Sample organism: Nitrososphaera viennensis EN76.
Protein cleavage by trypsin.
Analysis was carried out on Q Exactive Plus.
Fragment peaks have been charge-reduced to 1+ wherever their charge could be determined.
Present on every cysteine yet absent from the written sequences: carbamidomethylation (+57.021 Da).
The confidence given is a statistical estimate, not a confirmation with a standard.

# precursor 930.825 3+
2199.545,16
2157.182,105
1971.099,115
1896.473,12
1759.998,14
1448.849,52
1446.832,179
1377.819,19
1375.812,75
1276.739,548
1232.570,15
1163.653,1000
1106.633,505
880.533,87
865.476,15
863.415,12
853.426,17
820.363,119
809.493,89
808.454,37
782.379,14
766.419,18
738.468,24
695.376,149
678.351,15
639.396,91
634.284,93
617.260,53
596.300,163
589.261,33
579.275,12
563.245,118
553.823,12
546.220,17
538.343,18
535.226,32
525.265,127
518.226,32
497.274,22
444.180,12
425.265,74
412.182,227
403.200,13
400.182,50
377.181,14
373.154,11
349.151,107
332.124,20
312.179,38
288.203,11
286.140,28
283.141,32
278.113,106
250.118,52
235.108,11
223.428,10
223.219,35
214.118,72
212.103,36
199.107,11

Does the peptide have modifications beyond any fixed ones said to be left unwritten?
No modifications to list.

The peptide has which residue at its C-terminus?
That is arginine (R).

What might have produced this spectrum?
ADVNYAWPNAEIAVLGPEAAVTIIHR
Estimated probability: 99%

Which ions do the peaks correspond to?
1163.653,y11+
1276.739,y12+
1106.633,y10+
412.182,PNAE internal
1446.832,y14+
596.300,PNAEIA internal
525.265,PNAEI internal
820.363,b7+
563.245,b5+
1971.099,y19+
349.151,NYA internal
278.113,NY internal
2157.182,y20+
634.284,b6+
639.396,y5+
809.493,y7+
880.533,y8+
1375.812,y13+
425.265,y3+
214.118,VN internal
617.260,b6-NH3+
250.118,NY-CO internal
400.182,b4+
312.179,y2+
212.103,PN internal
283.141,PNA internal
286.140,b3+
738.468,y6+
538.343,y4+
546.220,b5-NH3+
1759.998,y17+
377.181,VNY internal
553.823,y10++
235.108,YA internal

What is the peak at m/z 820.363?
The peak at m/z 820.363 is the ion b7+, which here means the first 7 residues (ADVNYAW), charge 1+.

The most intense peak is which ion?
m/z: 1163.653 | Ion: y11+ | Description: the last 11 residues (GPEAAVTIIHR), charge 1+